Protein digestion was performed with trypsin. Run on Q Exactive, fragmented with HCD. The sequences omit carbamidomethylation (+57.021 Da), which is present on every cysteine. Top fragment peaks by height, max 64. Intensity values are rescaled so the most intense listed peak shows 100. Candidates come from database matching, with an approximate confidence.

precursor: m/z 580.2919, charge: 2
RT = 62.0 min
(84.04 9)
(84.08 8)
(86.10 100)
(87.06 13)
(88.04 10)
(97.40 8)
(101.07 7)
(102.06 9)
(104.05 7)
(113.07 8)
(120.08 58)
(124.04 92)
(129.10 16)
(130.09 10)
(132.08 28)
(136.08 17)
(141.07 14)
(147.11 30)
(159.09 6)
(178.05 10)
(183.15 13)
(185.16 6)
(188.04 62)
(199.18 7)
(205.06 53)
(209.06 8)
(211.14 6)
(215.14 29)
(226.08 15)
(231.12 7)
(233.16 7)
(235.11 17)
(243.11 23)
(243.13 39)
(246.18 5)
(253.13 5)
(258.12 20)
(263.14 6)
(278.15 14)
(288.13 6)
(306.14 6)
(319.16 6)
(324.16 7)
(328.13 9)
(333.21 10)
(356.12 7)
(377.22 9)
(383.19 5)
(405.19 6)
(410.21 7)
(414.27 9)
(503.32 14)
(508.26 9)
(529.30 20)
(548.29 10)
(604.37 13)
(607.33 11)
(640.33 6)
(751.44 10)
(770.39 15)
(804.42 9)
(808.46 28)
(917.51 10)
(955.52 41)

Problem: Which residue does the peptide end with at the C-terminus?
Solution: Lysine, K.

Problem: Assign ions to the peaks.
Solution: y1 +K (147.11) | y2 +M (278.15) | y3 +V (377.22) | y4 +M (508.26) | y5 +V (607.33) | y6 +Y (770.39) | b2 +NQ (243.11) | y1-H2O (129.10) | y1-NH3 (130.09) | b2-NH3 (226.08) | a1 (87.06) | internal-FYV (410.21) | imm Q-NH3 (84.04) | imm K-NH3 (84.08) | imm Q (101.07) | imm M (104.05) | imm F (120.08) | imm Y (136.08)

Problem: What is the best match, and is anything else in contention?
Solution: NQFYVMVMK
Posterior probability: 90%

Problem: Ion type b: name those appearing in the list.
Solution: b2.